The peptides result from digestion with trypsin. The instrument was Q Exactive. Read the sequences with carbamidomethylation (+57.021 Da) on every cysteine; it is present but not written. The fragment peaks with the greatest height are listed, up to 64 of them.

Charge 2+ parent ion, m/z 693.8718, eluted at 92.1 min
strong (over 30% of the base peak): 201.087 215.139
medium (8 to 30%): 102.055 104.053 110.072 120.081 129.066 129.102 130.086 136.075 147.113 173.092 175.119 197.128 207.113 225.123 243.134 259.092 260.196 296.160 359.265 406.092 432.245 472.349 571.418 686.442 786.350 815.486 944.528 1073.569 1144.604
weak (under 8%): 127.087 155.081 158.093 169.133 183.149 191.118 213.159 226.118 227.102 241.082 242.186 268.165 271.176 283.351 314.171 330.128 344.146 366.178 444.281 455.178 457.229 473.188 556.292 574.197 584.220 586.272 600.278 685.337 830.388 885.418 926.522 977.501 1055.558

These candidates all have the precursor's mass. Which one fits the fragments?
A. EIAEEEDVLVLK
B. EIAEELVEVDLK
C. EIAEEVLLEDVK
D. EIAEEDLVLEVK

Best fit: A
For the b and y ions, the match counts are 12 for A, 9 for B, 7 for C and 7 for D.

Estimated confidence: 0.99
Identified fragments: 147.113 (y1); 260.196 (y2); 359.265 (y3); 472.349 (y4); 571.418 (y5); 686.442 (y6); 815.486 (y7); 944.528 (y8); 1073.569 (y9); 1144.604 (y10); 243.134 (b2); 314.171 (b3); 129.102 (y1-H2O); 130.086 (y1-NH3); 242.186 (y2-H2O); 926.522 (y8-H2O); 1055.558 (y9-H2O); 225.123 (b2-H2O); 296.160 (b3-H2O); 102.055 (a1); 215.139 (a2); 173.092 (int(AE-CO)); 201.087 (int(AE)); 213.159 (int(VL)); 241.082 (int(EE-H2O)); 259.092 (int(EE)); 330.128 (int(AEE)); 344.146 (int(EDV)); 457.229 (int(EDVL)); 473.188 (int(EEDV))